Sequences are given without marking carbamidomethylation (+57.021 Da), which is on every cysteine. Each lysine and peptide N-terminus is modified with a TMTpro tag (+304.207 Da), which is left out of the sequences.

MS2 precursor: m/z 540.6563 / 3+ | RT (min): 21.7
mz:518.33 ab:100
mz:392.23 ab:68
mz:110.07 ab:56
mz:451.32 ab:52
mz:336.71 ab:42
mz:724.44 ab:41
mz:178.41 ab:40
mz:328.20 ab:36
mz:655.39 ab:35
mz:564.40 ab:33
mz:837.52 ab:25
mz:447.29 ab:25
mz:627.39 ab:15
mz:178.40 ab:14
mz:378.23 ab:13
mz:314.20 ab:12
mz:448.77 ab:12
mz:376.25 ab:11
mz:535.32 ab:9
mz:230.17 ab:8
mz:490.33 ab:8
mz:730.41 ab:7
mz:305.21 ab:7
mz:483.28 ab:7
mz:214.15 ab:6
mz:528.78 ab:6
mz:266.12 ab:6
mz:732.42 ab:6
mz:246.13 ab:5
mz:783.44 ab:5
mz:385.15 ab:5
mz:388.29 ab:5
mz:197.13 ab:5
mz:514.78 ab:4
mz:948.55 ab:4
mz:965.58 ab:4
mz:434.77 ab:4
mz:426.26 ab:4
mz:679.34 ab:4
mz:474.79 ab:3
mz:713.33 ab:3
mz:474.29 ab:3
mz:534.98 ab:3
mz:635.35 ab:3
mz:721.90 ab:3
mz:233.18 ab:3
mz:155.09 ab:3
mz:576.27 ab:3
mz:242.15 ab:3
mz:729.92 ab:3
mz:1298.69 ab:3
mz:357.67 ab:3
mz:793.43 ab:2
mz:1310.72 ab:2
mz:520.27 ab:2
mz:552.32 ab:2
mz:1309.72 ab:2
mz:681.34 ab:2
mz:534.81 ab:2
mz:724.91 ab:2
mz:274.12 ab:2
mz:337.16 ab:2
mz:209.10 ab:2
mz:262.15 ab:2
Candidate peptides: {"AAAHQLCLK": 0.99}
Modifications: only the fixed ones; Molecular formula: C59[13C]14H124N16[15N]4O18S; Monoisotopic mass: 1618.9474 Da; Precursor error: -0.2 ppm; Intensity explained: 71%; Cleavages seen: 8 of 8; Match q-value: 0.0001; Species: Homo sapiens; Neutral mass: 1618.947 Da; Order taken from the database: none
Peak identities:
imm(H): 110.07
int AH: 209.10
int QL-CO: 214.15
int QL: 242.15
int LC-CO: 246.13
int HQ: 266.12
int LC: 274.12
cleaved tag: 305.21
b4^2+: 328.20
int AHQ: 337.16
b1: 376.25
b5^2+: 392.23
b2: 447.29
b6^2+: 448.77
y1: 451.32
a3: 490.33
b3: 518.33
b7-NH3^2+: 520.27
b7^2+: 528.78
prec-NH3^3+: 534.98
y2: 564.40
a4: 627.39
b4: 655.39
y3: 724.44
b5: 783.44
y4: 837.52
y5-NH3: 948.55
y5: 965.58

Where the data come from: Species sampled: Homo sapiens. The proteins were cleaved with trypsin. The mass spectrometer used was Orbitrap Fusion Lumos, with HCD as the fragmentation method.